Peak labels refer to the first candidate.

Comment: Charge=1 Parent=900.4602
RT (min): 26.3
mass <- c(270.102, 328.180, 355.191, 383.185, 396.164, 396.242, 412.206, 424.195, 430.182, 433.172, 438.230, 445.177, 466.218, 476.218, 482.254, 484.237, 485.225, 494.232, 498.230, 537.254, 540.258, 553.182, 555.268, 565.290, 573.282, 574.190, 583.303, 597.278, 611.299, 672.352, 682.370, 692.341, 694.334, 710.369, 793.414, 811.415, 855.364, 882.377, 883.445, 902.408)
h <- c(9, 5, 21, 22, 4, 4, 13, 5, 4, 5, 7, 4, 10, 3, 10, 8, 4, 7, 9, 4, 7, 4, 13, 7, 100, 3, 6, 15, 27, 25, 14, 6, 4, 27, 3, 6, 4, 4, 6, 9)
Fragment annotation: 270.102 -> internal-PDG | 328.180 -> b3 | 383.185 -> internal-PDGI | 476.218 -> y5 | 484.237 -> internal-PDGIT | 540.258 -> b5 | 555.268 -> y6-18 | 573.282 -> y6 | 597.278 -> b6 | 672.352 -> y7 | 682.370 -> a7 | 692.341 -> b7-18 | 710.369 -> b7 | 793.414 -> b8-18 | 811.415 -> b8 | 883.445 -> precursor-17
Likeliest peptide: VEVPDGITA
Assignment confidence: almost certain, 99%
Molecular formula: C39H65N9O15; Calculated mass: 899.4600 Da; Mass error: -7.9 ppm; Explained intensity: 61%; Cleavages seen: 7 of 8; Source protein: Sialoadhesin (SIGLEC1, Q9BZZ2); Organism: Homo sapiens; Precursor neutral mass: 899.453 Da

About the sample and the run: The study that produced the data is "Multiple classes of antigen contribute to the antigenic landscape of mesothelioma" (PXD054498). Source organism: Homo sapiens. Sample conditions: material: pleural effusion cells; clinical group: epithelioid malignant pleural mesothelioma; extract: HLA class I peptides (W6/32 immunoprecipitation). The analysis was done without digesting the sample with a protease. MS/MS acquired on Bruker Daltonics timsTOF series.